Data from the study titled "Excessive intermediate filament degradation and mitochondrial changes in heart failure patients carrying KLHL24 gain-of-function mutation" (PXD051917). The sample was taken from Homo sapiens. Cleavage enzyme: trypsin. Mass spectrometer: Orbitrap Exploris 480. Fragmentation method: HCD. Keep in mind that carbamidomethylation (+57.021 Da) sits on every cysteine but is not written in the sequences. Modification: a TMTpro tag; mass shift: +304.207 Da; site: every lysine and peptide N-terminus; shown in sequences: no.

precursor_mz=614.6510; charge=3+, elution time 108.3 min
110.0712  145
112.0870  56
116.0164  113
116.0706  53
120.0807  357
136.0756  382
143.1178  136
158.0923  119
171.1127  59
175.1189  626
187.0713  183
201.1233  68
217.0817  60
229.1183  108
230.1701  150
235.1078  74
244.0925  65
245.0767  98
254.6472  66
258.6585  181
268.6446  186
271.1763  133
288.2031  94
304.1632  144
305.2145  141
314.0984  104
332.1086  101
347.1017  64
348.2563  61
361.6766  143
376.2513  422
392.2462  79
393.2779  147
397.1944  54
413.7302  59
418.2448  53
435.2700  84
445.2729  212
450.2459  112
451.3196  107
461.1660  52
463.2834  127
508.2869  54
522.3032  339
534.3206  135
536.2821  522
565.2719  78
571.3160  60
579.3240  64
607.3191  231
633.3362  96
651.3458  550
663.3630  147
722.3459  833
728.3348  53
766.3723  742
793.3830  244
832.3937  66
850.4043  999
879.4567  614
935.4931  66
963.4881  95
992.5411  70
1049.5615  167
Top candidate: ACADAGLLDESFLR 99%
Molecular formula: C73[13C]7H129N19[15N]2O26S; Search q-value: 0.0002
Ion assignments:
110.0712  145 [?]
112.0870  56 [Imm-R-NH3]
116.0164  113 [?]
116.0706  53 [?]
120.0807  357 [Imm-F]
136.0756  382 [?]
143.1178  136 [internal GL-CO]
158.0923  119 [y1-NH3]
171.1127  59 [internal GL]
175.1189  626 [y1]
187.0713  183 [internal AD]
201.1233  68 [internal LD-CO]
217.0817  60 [internal ES]
229.1183  108 [internal LD]
230.1701  150 [?]
235.1078  74 [internal SF]
244.0925  65 [internal DAG]
245.0767  98 [internal DE]
254.6472  66 [?]
258.6585  181 [?]
268.6446  186 [?]
271.1763  133 [y2-NH3]
288.2031  94 [y2]
304.1632  144 [?]
305.2145  141 [intact tag]
314.0984  104 [internal DES-H2O]
332.1086  101 [internal DES]
347.1017  64 [internal CAD]
348.2563  61 [a1]
361.6766  143 [?]
376.2513  422 [b1]
392.2462  79 [?]
393.2779  147 [?]
397.1944  54 [?]
413.7302  59 [?]
418.2448  53 [y3-NH3]
435.2700  84 [y3]
445.2729  212 [?]
450.2459  112 [?]
451.3196  107 [?]
461.1660  52 [?]
463.2834  127 [?]
508.2869  54 [a2]
522.3032  339 [y4]
534.3206  135 [?]
536.2821  522 [b2]
565.2719  78 [?]
571.3160  60 [?]
579.3240  64 [a3]
607.3191  231 [b3]
633.3362  96 [y5-H2O]
651.3458  550 [y5]
663.3630  147 [?]
722.3459  833 [b4]
728.3348  53 [?]
766.3723  742 [y6]
793.3830  244 [b5]
832.3937  66 [b6-H2O]
850.4043  999 [b6]
879.4567  614 [y7]
935.4931  66 [a7]
963.4881  95 [b7]
992.5411  70 [y8]
1049.5615  167 [y9]